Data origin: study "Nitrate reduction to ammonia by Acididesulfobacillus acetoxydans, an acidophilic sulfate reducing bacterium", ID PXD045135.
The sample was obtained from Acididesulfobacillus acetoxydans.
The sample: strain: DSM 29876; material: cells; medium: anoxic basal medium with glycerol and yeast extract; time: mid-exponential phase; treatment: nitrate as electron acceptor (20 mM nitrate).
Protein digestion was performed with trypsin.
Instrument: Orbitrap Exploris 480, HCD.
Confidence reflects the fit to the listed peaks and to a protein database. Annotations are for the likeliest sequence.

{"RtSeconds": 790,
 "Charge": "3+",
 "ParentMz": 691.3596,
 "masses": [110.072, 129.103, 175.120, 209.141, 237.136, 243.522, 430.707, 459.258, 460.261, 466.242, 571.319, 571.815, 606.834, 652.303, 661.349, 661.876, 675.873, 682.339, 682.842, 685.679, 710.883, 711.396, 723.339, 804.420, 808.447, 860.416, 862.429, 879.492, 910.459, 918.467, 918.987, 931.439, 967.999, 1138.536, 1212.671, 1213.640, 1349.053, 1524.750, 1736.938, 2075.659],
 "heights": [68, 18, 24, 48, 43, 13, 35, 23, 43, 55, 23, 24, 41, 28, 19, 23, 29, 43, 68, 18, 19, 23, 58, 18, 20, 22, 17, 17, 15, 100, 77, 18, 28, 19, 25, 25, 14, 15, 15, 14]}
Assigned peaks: imm. H 110.072, y1+ 175.120, a2+ 209.141, b2+ 237.136, y8++ 430.707, y4+ 466.242, b10++ 571.319, b10++ M+1 571.815, b11++ 606.834, y6+ 652.303, prec-NH3+++ 685.679, b13++ 710.883, y7+ 723.339, y8+ 860.416, y17++ 918.467, y9+ 931.439, y18++ 967.999, b11+ 1212.671
Candidate: HVLVRHEQAAAHAADGYAR (confidence 0.90)
PTMs: none
Elemental formula: C89H138N32O26
Explained intensity: 54%
Organism: Acididesulfobacillus acetoxydans